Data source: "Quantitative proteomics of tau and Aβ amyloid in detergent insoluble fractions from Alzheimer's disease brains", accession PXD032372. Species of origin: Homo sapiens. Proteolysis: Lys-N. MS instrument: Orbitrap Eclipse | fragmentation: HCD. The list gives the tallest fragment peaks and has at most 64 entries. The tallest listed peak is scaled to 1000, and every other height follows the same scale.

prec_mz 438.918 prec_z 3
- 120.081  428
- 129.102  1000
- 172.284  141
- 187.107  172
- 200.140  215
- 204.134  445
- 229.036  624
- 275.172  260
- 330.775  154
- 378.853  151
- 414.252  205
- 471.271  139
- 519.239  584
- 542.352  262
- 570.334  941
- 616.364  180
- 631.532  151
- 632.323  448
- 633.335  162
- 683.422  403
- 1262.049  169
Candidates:
* KWVGVILDEAKG, probability 0.99
Molecular formula: C61H99N15O17
Calculated mass: 1313.7343 Da
Intensity explained: 53%
Source protein: Dynactin subunit 1 (DCTN1, Q14203)
Taxon: Homo sapiens
Precursor neutral mass: 1313.732 Da
Residues the ladder does not order: K1-V3, D8-E9, K11-G12
Annotation:
187.107: y2-NH3
200.140: internal-AK
204.134: y2
275.172: y3
414.252: b3
471.271: b4
519.239: y5
570.334: b5
632.323: y6
683.422: b6